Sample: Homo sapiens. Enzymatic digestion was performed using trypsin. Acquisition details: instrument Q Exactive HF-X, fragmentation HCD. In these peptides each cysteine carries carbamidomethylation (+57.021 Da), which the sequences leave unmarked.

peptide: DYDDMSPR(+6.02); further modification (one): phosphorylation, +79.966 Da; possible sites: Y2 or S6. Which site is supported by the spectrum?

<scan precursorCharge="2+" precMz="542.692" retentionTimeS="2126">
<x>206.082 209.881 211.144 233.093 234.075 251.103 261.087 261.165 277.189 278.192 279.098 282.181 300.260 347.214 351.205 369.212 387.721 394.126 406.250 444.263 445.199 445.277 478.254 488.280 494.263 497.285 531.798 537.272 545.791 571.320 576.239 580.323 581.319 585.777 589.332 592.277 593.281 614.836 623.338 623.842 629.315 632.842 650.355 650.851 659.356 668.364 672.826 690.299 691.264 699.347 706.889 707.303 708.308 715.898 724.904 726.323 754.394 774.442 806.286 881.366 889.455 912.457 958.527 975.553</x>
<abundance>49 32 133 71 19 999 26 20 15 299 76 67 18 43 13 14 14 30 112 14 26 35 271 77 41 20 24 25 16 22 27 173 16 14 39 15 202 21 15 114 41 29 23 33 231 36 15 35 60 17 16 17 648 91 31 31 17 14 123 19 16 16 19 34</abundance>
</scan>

The modified site is S6, giving DYDDMS(+79.97)PR(+6.02). Ion evidence (b2 at 279.098, y5 at 691.264 and y6 at 806.286) fits S6, not Y2.

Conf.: confident
Annotated peaks: a2 (251.103); y6-H3PO4 (708.308); y2 (278.192); y4-H3PO4 (478.254); y5-H3PO4 (593.281); y6 (806.286); b2 (279.098); y5 (691.264); y3-H3PO4 (347.214); b3 (394.126); y4 (576.239); b2-H2O (261.087); y2-NH3 (261.165)